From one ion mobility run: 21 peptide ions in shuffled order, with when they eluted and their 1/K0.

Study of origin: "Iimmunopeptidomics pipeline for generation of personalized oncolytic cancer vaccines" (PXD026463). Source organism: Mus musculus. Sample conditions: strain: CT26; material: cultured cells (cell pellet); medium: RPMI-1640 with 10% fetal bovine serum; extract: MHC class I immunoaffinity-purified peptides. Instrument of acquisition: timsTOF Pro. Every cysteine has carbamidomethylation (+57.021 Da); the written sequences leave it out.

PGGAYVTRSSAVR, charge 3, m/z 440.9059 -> 1/K0 0.802, RT 10.3 min
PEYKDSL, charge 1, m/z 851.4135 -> 1/K0 1.087, RT 14.8 min
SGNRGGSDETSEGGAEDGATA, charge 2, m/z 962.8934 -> 1/K0 1.123, RT 9.3 min
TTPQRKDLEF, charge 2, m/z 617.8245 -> 1/K0 0.945, RT 12.4 min
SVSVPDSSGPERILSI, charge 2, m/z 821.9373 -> 1/K0 1.095, RT 23.8 min
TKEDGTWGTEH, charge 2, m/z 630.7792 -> 1/K0 0.913, RT 5.5 min
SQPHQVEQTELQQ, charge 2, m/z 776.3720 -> 1/K0 1.060, RT 11.5 min
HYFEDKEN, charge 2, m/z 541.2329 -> 1/K0 0.878, RT 13.1 min
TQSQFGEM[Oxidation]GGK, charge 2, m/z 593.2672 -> 1/K0 0.901, RT 3.5 min
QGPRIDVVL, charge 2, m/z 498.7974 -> 1/K0 0.857, RT 21.2 min
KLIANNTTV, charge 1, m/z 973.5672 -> 1/K0 1.170, RT 12.4 min
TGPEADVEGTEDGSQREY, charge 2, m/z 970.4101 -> 1/K0 1.129, RT 14.4 min
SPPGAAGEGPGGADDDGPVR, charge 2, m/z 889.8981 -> 1/K0 1.087, RT 12.8 min
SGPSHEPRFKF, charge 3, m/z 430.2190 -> 1/K0 0.781, RT 11.8 min
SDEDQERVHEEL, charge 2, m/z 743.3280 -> 1/K0 1.016, RT 11.9 min
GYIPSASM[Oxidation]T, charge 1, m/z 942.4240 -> 1/K0 0.797, RT 15.9 min
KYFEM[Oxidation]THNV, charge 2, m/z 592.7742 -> 1/K0 0.939, RT 10.7 min
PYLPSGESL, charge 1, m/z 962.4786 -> 1/K0 1.155, RT 21.5 min
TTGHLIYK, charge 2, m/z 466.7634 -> 1/K0 0.822, RT 8.6 min
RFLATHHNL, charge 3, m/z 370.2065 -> 1/K0 0.747, RT 9.5 min
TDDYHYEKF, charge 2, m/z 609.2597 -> 1/K0 0.934, RT 12.9 min